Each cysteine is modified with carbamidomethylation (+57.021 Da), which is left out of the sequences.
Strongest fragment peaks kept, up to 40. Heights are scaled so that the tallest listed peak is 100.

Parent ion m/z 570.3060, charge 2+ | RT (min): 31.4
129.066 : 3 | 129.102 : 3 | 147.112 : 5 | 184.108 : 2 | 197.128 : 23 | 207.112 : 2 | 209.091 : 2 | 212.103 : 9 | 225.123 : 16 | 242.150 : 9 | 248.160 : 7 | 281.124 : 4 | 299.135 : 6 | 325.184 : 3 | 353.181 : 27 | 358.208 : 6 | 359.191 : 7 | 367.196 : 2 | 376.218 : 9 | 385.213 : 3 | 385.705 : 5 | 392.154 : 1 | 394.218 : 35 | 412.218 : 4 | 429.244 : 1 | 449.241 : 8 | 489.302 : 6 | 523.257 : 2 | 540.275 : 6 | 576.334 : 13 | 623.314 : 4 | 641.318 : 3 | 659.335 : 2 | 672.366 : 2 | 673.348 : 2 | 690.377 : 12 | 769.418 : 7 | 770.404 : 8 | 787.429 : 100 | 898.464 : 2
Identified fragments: [(129.102, "y1-H2O"), (147.112, "y1"), (184.108, "int. PN-CO"), (197.128, "a2"), (207.112, "b2-H2O"), (212.103, "int. PN"), (225.123, "b2"), (242.150, "int. LQ"), (248.160, "y2"), (281.124, "int. PNS-H2O"), (299.135, "int. PNS"), (325.184, "a3"), (353.181, "b3"), (358.208, "y3-H2O"), (359.191, "y3-NH3"), (376.218, "y3"), (385.213, "y7-H2O(2+)"), (385.705, "y7-NH3(2+)"), (394.218, "y7(2+)"), (412.218, "int. PNSI"), (449.241, "y8-H2O(2+)"), (489.302, "y4"), (540.275, "int. PNSIQ"), (576.334, "y5"), (672.366, "y6-H2O"), (673.348, "y6-NH3"), (690.377, "y6"), (769.418, "y7-H2O"), (770.404, "y7-NH3"), (787.429, "y7"), (898.464, "y8-NH3")]
Suggested sequence: (pyro)-QLQPNSIQTK
Confidence in the match: confident, 99%
Molecular formula: C49H82N14O17 | Calculated monoisotopic mass: 1138.5982 Da | Error: -0.7 ppm | Share of listed intensity explained: 95% | Bonds covered: 8 of 9 | Protein: Natural killer cell receptor 2B4 (CD244, Q9BZW8) | Position in protein: 38-47 | Order not shown by the fragments: Q1-L2

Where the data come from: Sample: Homo sapiens. Acquired with HCD fragmentation.